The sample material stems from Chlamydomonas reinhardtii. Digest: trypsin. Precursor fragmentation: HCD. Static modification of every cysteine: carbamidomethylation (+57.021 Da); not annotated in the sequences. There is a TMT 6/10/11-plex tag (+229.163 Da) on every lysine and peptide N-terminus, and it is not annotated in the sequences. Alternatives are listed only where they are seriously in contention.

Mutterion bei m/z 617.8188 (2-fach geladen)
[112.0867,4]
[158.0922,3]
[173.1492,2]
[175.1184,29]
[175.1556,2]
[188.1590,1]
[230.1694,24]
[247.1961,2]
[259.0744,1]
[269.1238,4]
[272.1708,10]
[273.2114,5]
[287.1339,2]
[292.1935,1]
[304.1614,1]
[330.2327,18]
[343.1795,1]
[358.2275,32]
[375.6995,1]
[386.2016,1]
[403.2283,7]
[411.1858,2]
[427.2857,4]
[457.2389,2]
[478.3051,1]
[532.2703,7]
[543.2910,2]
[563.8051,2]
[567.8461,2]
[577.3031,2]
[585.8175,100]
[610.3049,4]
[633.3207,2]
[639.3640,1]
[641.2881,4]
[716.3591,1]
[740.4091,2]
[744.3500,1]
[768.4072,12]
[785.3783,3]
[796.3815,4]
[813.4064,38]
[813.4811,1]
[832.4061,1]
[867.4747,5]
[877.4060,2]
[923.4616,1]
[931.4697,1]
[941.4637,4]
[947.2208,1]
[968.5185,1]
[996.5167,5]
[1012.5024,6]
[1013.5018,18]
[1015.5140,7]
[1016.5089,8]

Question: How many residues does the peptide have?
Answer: The peptide has 8 residues.

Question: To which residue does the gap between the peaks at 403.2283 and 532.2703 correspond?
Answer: Delta = 129.0420; match: glutamate (E) (residue mass 129.0426).

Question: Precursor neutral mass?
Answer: 1233.623 Da, the result of (m/z minus 1.00728) times 2.

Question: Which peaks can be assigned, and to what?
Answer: 175.1184 (y1), 304.1614 (y2), 403.2283 (y3), 532.2703 (y4), 633.3207 (y5), 877.4060 (y7), 358.2275 (b1), 832.4061 (b5), 931.4697 (b6), 158.0922 (y1-NH3), 287.1339 (y2-NH3), 386.2016 (y3-NH3), 716.3591 (y6-CH4SO), 813.4064 (y7-CH4SO), 639.3640 (b4-CH4SO), 768.4072 (b5-CH4SO), 867.4747 (b6-CH4SO), 996.5167 (b7-CH4SO), 330.2327 (a1), 427.2857 (a2), 585.8175 (p-CH4SO 2+), 112.0867 (imm. R-NH3), 230.1694 (intact tag)

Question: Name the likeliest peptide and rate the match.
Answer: QPM[Oxidation]TEVER
Probability correct: 99%

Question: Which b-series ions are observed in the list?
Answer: b1, b5 and b6.

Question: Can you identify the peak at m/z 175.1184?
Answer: Assignment for m/z 175.1184: y1, i.e. the last residue (R), charge 1+.

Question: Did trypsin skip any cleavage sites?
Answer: The peptide contains none.